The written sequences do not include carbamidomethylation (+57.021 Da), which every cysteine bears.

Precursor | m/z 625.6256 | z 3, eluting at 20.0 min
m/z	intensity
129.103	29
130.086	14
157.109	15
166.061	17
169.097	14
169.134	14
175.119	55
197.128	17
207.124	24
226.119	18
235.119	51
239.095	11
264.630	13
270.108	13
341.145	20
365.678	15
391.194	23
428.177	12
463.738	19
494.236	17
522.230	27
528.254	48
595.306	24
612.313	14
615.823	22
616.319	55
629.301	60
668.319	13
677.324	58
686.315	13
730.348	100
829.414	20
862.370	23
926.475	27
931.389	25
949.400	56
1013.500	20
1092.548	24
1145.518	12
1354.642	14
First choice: ASEPHPAGDSPVTTHTDR [99%]
Modifications: none | Formula: C77H119N25O30 | Calculated mass: 1873.8555 Da | Precursor error: -0.3 ppm | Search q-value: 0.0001 | Protein match: Protein phosphatase 6, regulatory subunit 2a (PPP6R2, A0A671Y9Z8) | Location: 860-877 | Species: Sparus aurata | Measured neutral mass: 1873.855 Da | Residues the ladder does not order: A1-H5, P6-D9, T16-D17
Annotation: 157.109 (y1-H2O), 169.097 (PA internal), 169.134 (PV-CO internal), 175.119 (y1), 197.128 (PV internal), 207.124 (PH-CO internal), 226.119 (PAG internal), 235.119 (PH internal), 264.630 (y4++), 270.108 (b3-H2O), 341.145 (PAGD internal), 365.678 (y6++), 391.194 (y3), 428.177 (PAGDS internal), 463.738 (y8++), 494.236 (a5), 522.230 (b5), 528.254 (y4), 629.301 (y5), 668.319 (y13-H2O++), 677.324 (y13++), 730.348 (y6), 829.414 (y7), 862.370 (b9), 926.475 (y8), 931.389 (b10-H2O), 949.400 (b10), 1013.500 (y9), 1145.518 (b12)

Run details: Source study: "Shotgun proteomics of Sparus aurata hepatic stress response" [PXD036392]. In terms of species, the sample is from Sparus aurata. Experimental condition: material: liver; trial: overcrowding; time: 54 days. The digesting enzyme was trypsin. The instrument in this experiment was Q Exactive.